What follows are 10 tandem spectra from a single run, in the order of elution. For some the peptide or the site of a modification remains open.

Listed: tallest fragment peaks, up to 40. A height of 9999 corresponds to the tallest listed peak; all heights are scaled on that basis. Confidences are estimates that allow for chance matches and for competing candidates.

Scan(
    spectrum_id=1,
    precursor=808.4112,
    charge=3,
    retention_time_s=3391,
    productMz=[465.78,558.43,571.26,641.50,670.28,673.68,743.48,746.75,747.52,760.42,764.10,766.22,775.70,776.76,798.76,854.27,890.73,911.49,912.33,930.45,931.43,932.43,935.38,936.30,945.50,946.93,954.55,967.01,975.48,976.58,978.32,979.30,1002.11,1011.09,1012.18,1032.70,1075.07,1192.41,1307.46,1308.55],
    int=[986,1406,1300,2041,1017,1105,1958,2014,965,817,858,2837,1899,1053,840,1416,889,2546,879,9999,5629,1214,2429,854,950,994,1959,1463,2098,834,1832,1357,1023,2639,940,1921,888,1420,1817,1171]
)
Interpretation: MNLGVGAYRDDN(+0.98)GKPYVLPSVR isolated at M+1 (0.85) or anything else (0.15)
Mods: deamidation on N12
Monoisotopic mass: 2421.2111 Da
Assignments: 930.45 = y8+; 931.43 = y8+ 13C; 746.75 = b14++; 954.55 = y17++; 1032.70 = y19++; 1307.46 = b12+; 1192.41 = b11+; 558.43 = y10++; 571.26 = y5+; 1308.55 = b12+ 13C; 673.68 = y12++ or b13-H2O++; 670.28 = y6+; 465.78 = y8++; 945.50 = y17-H2O++ or b9-NH3+; 890.73 = y15++; 1075.07 = b20++

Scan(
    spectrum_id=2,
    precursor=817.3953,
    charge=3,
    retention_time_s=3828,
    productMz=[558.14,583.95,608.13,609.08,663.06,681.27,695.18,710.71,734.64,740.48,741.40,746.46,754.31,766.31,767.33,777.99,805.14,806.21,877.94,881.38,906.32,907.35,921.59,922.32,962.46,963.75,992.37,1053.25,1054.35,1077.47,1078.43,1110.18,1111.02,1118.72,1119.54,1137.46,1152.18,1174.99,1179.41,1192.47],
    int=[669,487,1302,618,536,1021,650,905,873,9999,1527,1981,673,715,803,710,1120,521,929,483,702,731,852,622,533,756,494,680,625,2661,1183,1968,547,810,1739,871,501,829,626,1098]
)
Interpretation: VIPAADLSEQISTAGTEASGTGN(+0.98)MK isolated at M+1 (0.85) or anything else (0.15)
Mods: deamidation on N23
Monoisotopic mass: 2448.1690 Da
Assignments: 1077.47 = b23-H2O++; 608.13 = y6+; 877.94 = b18++; 1137.46 = b11+; 921.59 = b19++; 1118.72 = y23++; 767.33 = b8+; 766.31 = y8+; 777.99 = b16++; 1053.25 = y11+; 695.18 = y7+; 609.08 = y6+ 13C

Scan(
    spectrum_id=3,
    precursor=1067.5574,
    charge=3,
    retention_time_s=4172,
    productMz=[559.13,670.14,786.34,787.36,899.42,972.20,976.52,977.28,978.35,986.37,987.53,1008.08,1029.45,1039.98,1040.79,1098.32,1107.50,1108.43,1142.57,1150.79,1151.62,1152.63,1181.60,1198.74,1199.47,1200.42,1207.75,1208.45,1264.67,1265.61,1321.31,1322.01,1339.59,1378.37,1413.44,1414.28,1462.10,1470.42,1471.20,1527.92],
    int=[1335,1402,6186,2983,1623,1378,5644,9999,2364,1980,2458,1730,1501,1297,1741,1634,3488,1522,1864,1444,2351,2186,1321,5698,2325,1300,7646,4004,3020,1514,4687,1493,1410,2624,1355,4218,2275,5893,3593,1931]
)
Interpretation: RTVPPAVTGVTFLSGGQSEEEASINLNAINK isolated at M+1 (0.90)
Mods: none
Monoisotopic mass: 3198.6521 Da
Assignments: 1207.75 = b24++; 786.34 = y7+; 1470.42 = b29++; 1321.31 = b26++; 1208.45 = b12-H2O+; 1107.50 = b22++; 1264.67 = b25++; 787.36 = y7+ 13C; 1378.37 = b27++; 987.53 = y19++; 986.37 = y9+; 1142.57 = b23-NH3++ or b23-H2O++; 1098.32 = b22-H2O++; 899.42 = y8+; 1150.79 = b23++; 1339.59 = b13+; 670.14 = b13++; 559.13 = y5+

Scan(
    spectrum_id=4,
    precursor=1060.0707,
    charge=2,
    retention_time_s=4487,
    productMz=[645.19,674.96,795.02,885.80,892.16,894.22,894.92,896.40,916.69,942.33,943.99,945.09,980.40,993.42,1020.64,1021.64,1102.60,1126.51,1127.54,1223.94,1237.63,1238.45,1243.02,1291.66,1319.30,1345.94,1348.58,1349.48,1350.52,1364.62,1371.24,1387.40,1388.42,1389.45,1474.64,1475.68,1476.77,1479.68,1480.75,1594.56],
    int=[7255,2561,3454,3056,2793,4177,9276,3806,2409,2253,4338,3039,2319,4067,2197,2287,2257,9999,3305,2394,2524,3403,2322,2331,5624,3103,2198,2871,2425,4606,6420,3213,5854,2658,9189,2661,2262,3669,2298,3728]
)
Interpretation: VAIQLN(+0.98)DTHPSLAIPELMR (0.65) or anything else (0.35)
Assignments: 1126.51 = y10+; 1474.64 = b14+; 645.19 = y5+; 1364.62 = y12+; 993.42 = b9+; 1594.56 = y14+; 1479.68 = y13+; 1127.54 = y10+ 13C; 1475.68 = b14+ 13C; 1480.75 = y13+ 13C; 942.33 = y8+

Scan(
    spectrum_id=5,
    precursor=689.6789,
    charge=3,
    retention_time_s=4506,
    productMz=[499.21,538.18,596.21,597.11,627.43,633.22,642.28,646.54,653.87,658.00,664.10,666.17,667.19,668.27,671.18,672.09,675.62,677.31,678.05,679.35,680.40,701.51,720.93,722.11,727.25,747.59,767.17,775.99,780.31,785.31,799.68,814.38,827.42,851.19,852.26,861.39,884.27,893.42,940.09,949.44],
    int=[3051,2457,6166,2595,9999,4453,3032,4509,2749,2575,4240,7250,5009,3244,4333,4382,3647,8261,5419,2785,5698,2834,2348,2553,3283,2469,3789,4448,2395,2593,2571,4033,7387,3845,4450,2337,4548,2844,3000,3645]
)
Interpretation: GITNLCVIGGDGSLTGADTFR (0.75) or anything else (0.25)
Assignments: 627.43 = y13++; 666.17 = y6+; 814.38 = b8+; 767.17 = y7+; 499.21 = b5+; 701.51 = b15++; 785.31 = y16++; 538.18 = y4+; 720.93 = b16-H2O++

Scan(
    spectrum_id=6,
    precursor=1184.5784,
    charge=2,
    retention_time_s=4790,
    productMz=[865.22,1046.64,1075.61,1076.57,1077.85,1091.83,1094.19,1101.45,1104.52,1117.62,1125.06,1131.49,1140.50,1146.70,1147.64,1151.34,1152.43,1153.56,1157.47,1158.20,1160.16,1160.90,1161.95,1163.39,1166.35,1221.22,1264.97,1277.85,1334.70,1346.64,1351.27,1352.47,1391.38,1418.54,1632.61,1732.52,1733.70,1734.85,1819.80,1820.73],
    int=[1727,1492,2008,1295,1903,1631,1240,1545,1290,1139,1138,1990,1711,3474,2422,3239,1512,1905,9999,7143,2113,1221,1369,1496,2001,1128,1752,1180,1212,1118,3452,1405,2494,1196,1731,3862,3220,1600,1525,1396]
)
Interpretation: LTWFSPEDDGGSPITNYVIEK (0.45) or LTWFSPEDDGGSPITNYVIQK isolated at M+1 (0.15) or anything else (0.40)
Assignments for the first candidate: 1733.70 = y16+; 1734.85 = y16+ 13C; 1163.39 = y10+

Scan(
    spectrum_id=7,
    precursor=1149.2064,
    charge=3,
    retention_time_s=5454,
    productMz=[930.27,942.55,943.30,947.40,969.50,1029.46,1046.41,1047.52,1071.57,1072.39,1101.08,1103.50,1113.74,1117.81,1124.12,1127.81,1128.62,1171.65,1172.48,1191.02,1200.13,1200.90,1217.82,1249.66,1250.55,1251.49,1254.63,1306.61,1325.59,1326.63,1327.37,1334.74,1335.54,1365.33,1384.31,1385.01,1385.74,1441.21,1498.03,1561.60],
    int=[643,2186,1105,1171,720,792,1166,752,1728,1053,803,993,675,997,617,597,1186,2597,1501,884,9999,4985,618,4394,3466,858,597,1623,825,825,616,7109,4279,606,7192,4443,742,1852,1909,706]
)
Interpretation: SSYLNIVGLVGSIDNDFC(+57.02)GTDM(+15.99)TIGTDSALHR isolated at M+1 (0.80) or anything else (0.20)
Assignments: 1200.13 = y22++; 1384.31 = y26++; 1334.74 = y25++; 1249.66 = y23++; 1171.65 = y21++; 1498.03 = y28++; 1071.57 = y19++; 947.40 = b9+; 1046.41 = b10+; 1103.50 = b11+; 1191.02 = y22-H2O++; 1325.59 = y25-H2O++; 1029.46 = b10-NH3+; 1047.52 = b10+ 13C; 969.50 = y9+; 930.27 = b9-NH3+; 1127.81 = y20++

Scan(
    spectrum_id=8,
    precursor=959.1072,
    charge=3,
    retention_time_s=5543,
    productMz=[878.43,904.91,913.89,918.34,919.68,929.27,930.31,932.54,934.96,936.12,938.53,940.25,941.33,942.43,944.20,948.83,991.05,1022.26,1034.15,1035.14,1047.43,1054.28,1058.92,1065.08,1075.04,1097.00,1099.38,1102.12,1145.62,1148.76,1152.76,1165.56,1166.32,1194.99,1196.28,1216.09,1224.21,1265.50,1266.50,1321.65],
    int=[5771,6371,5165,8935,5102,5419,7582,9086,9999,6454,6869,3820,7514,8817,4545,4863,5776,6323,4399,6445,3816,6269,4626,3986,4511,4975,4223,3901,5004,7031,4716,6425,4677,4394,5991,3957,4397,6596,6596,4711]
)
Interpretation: IMKPQDFEYIWQN(+0.98)FVEQEEGESK (0.15) or IMKPQDFEYIWQ(+0.98)NFVEQEEGESK (0.15) or IMKPQDFEYIWQNFVEQ(+0.98)EEGESK (0.10) or anything else (0.60)
The doubt is over which residue is modified.
Assignments for the first candidate: 1265.50 = b10+; 1266.50 = b10+ 13C; 1321.65 = b21++; 944.20 = y15++

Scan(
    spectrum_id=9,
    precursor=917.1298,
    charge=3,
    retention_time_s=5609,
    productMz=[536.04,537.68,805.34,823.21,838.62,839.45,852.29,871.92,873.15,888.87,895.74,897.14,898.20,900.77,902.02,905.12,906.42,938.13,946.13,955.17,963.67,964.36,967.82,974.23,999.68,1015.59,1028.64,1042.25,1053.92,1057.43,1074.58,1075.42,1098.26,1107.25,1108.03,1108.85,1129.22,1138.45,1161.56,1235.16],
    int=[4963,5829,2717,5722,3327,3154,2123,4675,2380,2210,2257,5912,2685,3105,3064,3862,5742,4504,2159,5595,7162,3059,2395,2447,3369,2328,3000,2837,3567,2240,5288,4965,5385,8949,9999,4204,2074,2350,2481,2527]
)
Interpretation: DSAYVTWDPPIIDGGSPIINYVVEK isolated at M+1 (0.60) or anything else (0.40)
Assignments: 1107.25 = y20++; 963.67 = y18++; 906.42 = y17++; 823.21 = b7+; 1074.58 = y9+; 536.04 = b5+; 938.13 = b8+; 999.68 = b19++; 805.34 = b7-H2O+; 1161.56 = y10+; 1138.45 = b21++; 1057.43 = y9-NH3+; 1129.22 = b21-H2O++

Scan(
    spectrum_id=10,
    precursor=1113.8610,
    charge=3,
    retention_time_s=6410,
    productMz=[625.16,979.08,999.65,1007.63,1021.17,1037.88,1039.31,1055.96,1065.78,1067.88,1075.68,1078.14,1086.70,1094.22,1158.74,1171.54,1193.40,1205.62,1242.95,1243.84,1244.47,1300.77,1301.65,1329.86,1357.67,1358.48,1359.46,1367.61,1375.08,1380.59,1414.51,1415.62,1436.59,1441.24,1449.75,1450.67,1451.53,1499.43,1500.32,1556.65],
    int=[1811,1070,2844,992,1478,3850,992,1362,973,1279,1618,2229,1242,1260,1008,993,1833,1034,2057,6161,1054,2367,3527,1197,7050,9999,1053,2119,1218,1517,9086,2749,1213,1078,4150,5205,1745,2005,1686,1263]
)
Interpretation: VEIVAINDPFIDLNYMVYM(+15.99)FQYDSTHGK isolated at M+1 (0.25) or VEIVAINDPFIDLN(+0.98)YMVYM(+15.99)FQYDSTHGK (0.10) or VEIVAIN(+0.98)DPFIDLNYM(+15.99)VYMFQYDSTHGK (0.05) or VEIVAINDPFIDLNYMVYM(+15.99)FQ(+0.98)YDSTHGK (0.05) or anything else (0.55)
Assignments for the first candidate: 1414.51 = y23++; 1357.67 = y22++; 1449.75 = y24++; 1037.88 = y26+++; 1300.77 = y21++; 1242.95 = y20++; 1499.43 = y25++

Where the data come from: Digest: trypsin. The data were collected using CID fragmentation. Low-resolution MS/MS; allow 0.5 m/z on fragment masses.